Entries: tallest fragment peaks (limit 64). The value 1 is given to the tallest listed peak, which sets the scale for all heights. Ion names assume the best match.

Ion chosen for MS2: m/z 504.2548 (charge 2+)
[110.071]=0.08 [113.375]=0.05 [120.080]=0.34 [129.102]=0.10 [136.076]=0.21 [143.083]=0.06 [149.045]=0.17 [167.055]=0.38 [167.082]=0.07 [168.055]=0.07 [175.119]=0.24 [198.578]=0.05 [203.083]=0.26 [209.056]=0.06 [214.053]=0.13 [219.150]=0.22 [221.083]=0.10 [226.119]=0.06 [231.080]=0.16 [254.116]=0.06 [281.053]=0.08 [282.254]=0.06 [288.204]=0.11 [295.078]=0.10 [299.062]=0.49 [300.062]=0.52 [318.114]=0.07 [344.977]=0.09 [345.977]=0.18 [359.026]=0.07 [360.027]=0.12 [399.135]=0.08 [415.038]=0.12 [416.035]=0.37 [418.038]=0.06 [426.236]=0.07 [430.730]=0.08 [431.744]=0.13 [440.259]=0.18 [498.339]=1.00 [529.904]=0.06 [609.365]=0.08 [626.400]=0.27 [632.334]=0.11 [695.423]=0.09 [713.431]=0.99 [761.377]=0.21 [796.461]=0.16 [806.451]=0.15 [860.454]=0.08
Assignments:
- 175.119: y1 +R
- 288.204: y2 +L
- 498.339: y4 +PL
- 626.400: y5 +Q
- 713.431: y6 +S
- 860.454: y7 +M[+15.9949]
- 430.730: y7(2+)
- 295.078: b2 +M[+15.9949]M[+15.9949]
- 609.365: y5-17
- 695.423: y6-18
- 231.080: b2-64
- 318.114: b3-64
- 426.236: internal-SQPL
Possible identities: {"M[+15.9949]M[+15.9949]SQPLLR": "secure"}
PTMs: oxidation on M1 and oxidation on M2; Formula: C41H74N12O13S2; Mass error: +1.1 ppm; Matched intensity: 37%; Backbone bonds with an ion: 6 of 7; Species: Saccharomyces cerevisiae; Measured neutral mass: 1006.495 Da

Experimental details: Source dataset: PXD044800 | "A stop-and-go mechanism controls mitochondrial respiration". The sample was taken from Saccharomyces cerevisiae. Recorded for this sample: material: mitochondria. Proteolysis: trypsin. Analysis was carried out on Orbitrap Exploris 480.